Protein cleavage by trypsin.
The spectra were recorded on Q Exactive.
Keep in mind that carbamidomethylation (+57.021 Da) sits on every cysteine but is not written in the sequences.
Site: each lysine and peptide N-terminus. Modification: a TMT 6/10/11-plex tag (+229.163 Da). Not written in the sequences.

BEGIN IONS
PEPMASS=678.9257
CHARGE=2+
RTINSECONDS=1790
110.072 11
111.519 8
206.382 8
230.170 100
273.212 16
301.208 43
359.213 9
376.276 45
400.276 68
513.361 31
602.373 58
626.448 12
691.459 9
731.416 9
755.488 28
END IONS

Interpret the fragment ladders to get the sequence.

The precursor m/z of 678.9257 at charge 2+ translates to a neutral mass of 1355.837 Da.

y ladder from the C-terminus, baseline water + proton = 19.018:
y1 376.276: +357.258 = K(+229.16)
y3 602.373: +226.097 = a gap, perhaps E + P
y4 731.416: +129.043 = E
Remaining mass between the last y ion and MH+: 625.43 = an unresolved gap

b series read N-terminus first; origin at a proton (1.007):
b1 301.208: +300.201 = A with the terminal +229.16
b2 400.276: +99.068 = V
b3 513.361: +113.085 = L/I
b4 626.448: +113.087 = L/I
b5 755.488: +129.040 = E
Last b ion to MH+ minus water: 583.35 = an unresolved gap

So far the sequence reads AVLLE<226.097>K, with masses in place of the unread parts. I and L are not distinguished.

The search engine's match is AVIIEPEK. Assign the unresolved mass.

226.097 = PE (calculated 226.095)
Peptide mass: 1355.843 Da (calculated).

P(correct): 99%
Fragment ions:
376.28	y1
602.37	y3
731.42	y4
301.21	b1
400.28	b2
513.36	b3
626.45	b4
755.49	b5
273.21	a1
230.17	whole tag